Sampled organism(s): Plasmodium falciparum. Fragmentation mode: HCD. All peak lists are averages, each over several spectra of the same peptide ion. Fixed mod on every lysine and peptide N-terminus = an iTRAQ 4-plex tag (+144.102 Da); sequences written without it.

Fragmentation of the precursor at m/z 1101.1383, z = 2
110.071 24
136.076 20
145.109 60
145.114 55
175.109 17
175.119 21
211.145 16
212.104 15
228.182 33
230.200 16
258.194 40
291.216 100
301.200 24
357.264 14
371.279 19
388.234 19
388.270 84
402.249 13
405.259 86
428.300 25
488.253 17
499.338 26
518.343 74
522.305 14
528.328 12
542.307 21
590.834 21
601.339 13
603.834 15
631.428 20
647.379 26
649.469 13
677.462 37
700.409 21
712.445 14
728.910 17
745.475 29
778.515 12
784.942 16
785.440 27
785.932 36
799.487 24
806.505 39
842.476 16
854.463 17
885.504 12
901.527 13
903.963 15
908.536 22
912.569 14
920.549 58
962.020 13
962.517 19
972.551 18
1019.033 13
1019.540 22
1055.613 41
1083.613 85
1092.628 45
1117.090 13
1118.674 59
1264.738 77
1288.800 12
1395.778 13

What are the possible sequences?
IFKENYPIYNILNK
P(correct): 0.99

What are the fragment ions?
y1 = 291.216, y3 = 518.343, y4 = 631.428, y5 = 745.475, y6 = 908.536, y8 = 1118.674, y10 = 1395.778, y13^2+ = 972.551, b1 = 258.194, b2 = 405.259, b3 = 677.462, b4 = 806.505, b5 = 920.549, b6 = 1083.613, b7^2+ = 590.834, b8^2+ = 647.379, b9^2+ = 728.910, b10^2+ = 785.932, b11^2+ = 842.476, y2-17 = 388.234, a1 = 230.200, a3 = 649.469, a4 = 778.515, a6 = 1055.613, precursor-17^2+ = 1092.628, internal-PI = 211.145, internal-KE = 402.249, internal-NYPI = 488.253, internal-PIYNI = 601.339, imm. Y = 136.076, tag ion = 145.109

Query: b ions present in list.
b1, b2, b3, b4, b5, b6, b7, b8, b9, b10 and b11.